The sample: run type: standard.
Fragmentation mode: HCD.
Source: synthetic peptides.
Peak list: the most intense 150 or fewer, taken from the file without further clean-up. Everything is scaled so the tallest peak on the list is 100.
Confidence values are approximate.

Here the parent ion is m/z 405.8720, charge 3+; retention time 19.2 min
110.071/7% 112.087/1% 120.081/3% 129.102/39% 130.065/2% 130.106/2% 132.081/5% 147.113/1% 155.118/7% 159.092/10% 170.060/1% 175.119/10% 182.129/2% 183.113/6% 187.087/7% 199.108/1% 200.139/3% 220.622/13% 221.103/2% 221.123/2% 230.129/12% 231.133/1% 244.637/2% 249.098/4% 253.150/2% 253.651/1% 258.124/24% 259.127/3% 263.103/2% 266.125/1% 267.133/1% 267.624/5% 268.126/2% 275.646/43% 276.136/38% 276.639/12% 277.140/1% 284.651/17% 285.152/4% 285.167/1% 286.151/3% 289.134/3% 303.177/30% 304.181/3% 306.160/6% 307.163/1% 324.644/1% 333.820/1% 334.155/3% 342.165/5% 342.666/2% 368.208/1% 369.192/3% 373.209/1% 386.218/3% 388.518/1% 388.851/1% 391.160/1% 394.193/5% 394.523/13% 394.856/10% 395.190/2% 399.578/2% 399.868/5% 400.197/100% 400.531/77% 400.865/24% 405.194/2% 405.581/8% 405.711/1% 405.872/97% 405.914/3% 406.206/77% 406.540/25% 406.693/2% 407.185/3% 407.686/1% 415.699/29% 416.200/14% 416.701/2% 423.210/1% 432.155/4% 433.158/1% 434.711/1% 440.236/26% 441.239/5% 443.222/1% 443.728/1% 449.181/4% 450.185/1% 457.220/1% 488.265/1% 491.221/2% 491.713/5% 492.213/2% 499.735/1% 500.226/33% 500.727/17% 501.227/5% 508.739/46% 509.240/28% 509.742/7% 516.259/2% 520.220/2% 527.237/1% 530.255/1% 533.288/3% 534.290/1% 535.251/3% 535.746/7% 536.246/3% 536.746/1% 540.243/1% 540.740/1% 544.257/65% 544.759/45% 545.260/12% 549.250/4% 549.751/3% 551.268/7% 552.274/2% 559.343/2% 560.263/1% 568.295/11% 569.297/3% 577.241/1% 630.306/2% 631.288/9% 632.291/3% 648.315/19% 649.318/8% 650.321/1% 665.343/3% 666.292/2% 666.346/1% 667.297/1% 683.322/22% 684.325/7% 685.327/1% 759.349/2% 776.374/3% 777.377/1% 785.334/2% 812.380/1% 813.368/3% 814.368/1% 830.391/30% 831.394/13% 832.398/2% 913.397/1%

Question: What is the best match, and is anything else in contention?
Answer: KAWFDQHQR, very high

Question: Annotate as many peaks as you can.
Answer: y1 at 175.119; y2 at 303.177; y3 at 440.236; y3^2 at 220.622; y4 at 568.295; y4^2 at 284.651; y5 at 683.322; y5^2 at 342.165; y6 at 830.391; y6^2 at 415.699; y7^2 at 508.739; y8^2 at 544.257; b2 at 200.139; b3 at 386.218; b4 at 533.288; b5 at 648.315; b6 at 776.374; b7^2 at 457.220; y2-H2O at 285.167; y2-NH3 at 286.151; y3-NH3 at 423.210; y4-NH3 at 551.268; y4-NH3^2 at 276.136; y5-NH3 at 666.292; y6-H2O at 812.380; y6-NH3 at 813.368; y7-H2O^2 at 499.735; y7-NH3^2 at 500.226; y8-H2O^2 at 535.251; y8-NH3^2 at 535.746; b2-H2O at 182.129; b2-NH3 at 183.113; b3-H2O at 368.208; b3-NH3 at 369.192; b4-NH3 at 516.259; b5-H2O at 630.306; b5-NH3 at 631.288; b6-NH3 at 759.349; parent-H2O^3 at 399.868; parent-NH3^3 at 400.197; parent^3 at 405.872; int AW-CO at 230.129; int AW at 258.124; int FD at 263.103; int QH at 266.125; int WF-CO at 306.160; int WF at 334.155; int FDQ at 391.160; int AWF at 405.194; int WFD at 449.181; int AWFD at 520.220; int WFDQ at 577.241; imm(H) at 110.071; imm(R-NH3) at 112.087; imm(F) at 120.081; imm(W) at 159.092; y3^2+i at 221.123; int AW-CO+i at 231.133; int AW+i at 259.127; y4-NH3^2+i at 276.639; y4-NH3^2+2i at 277.140; y4^2+i at 285.152; y2+i at 304.181; int WF-CO+i at 307.163; y5^2+i at 342.666; parent-NH3^3+i at 400.531; parent-NH3^3+2i at 400.865; parent^3+i at 406.206; parent^3+2i at 406.540; y6^2+i at 416.200; y6^2+2i at 416.701; y3+i at 441.239; int WFD+i at 450.185; y7-NH3^2+i at 500.727; y7-NH3^2+2i at 501.227; y7^2+i at 509.240; y7^2+2i at 509.742; b4+i at 534.290; y8-NH3^2+i at 536.246; y8-NH3^2+2i at 536.746; y8^2+i at 544.759; y8^2+2i at 545.260; y4-NH3+i at 552.274; y4+i at 569.297; b5-NH3+i at 632.291; b5+i at 649.318; b5+2i at 650.321; y5-NH3+i at 667.297; y5+i at 684.325; y5+2i at 685.327; b6+i at 777.377; y6-NH3+i at 814.368; y6+i at 831.394; y6+2i at 832.398

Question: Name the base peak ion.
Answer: You are looking at parent-NH3^3 at m/z 400.197, which corresponds to the whole peptide after loss of ammonia.